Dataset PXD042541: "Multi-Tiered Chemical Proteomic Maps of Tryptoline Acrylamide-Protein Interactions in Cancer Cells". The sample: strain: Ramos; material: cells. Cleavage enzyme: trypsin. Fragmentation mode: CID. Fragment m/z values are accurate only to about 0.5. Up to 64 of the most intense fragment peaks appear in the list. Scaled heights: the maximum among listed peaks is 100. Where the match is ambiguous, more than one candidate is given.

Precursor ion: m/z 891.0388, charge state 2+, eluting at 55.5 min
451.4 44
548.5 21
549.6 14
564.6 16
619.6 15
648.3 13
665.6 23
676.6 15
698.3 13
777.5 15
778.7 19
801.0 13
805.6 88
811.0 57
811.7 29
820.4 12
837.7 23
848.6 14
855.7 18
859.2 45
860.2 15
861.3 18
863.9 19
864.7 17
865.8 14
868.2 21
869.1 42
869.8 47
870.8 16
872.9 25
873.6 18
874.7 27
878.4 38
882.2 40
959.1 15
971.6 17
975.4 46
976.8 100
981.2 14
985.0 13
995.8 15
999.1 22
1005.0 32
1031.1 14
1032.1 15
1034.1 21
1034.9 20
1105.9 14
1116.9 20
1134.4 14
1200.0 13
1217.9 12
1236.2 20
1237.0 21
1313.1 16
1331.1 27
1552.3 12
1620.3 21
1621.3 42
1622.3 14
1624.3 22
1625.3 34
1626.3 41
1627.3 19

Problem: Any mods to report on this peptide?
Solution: Yes, the peptide is modified: a TMTpro tag on the N-terminus and a TMTpro tag on K10.

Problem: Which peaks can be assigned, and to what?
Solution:
- 451.4: y1 +K[TMTpro]
- 564.6: y2 +I
- 665.6: y3 +T
- 778.7: y4 +I
- 1116.9: b7
- 1217.9: b8 +T
- 1331.1: b9 or y9-17
- 882.2: prec-18(2+)

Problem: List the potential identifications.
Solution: [TMTpro]-EDLNQVITIK[TMTpro]
Match confidence: 95%

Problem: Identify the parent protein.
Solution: Golgin subfamily B member 1 (GOLGB1, Q14789), residues 2538 to 2547.

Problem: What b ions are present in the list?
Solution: b7 and b8.

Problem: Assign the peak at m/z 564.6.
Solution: The signal at m/z 564.6 is annotated y2: the last 2 residues (IK), charge 1+.